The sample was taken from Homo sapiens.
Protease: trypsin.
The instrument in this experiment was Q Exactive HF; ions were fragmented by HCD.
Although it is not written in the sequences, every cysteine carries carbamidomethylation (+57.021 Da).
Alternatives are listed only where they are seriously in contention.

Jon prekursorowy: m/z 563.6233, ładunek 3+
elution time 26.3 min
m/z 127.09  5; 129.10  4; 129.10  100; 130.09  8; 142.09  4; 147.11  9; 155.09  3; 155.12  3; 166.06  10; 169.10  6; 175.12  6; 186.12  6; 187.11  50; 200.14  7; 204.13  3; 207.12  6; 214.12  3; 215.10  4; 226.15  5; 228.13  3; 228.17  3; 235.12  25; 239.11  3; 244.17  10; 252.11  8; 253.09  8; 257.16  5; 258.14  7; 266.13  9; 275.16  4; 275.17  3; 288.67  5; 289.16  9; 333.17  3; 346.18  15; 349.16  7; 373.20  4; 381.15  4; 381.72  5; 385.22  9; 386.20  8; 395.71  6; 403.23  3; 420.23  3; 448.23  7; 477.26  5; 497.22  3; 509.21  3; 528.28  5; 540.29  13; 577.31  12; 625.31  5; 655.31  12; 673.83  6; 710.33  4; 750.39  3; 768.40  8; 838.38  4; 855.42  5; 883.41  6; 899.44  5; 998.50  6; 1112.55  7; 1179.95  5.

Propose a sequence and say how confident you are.
DVKPHNVMIDHQQK
P(correct): 99%

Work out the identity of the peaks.
- y1-H2O, 129.10
- y1-NH3, 130.09
- y1, 147.11
- a2, 187.11
- b2, 215.10
- y2-H2O, 257.16
- y2-NH3, 258.14
- y2, 275.17
- b5 2+, 289.16
- b6 2+, 346.18
- int. PHN, 349.16
- int. DHQ, 381.15
- y3-H2O, 385.22
- y3-NH3, 386.20
- b7 2+, 395.71
- y3, 403.23
- int. PHNV, 448.23
- int. KPHN, 477.26
- int. MIDH, 497.22
- int. DHQQ, 509.21
- y4, 540.29
- b5, 577.31
- y10 2+, 625.31
- y5, 655.31
- y11 2+, 673.83
- y6-H2O, 750.39
- y6, 768.40
- y7, 899.44
- y8, 998.50
- y9, 1112.55

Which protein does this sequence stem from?
Casein kinase II subunit alpha' (CSNK2A2, P19784), residues 157 to 170.

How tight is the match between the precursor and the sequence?
Error in ppm: +1.0 (calculated m/z 563.6228).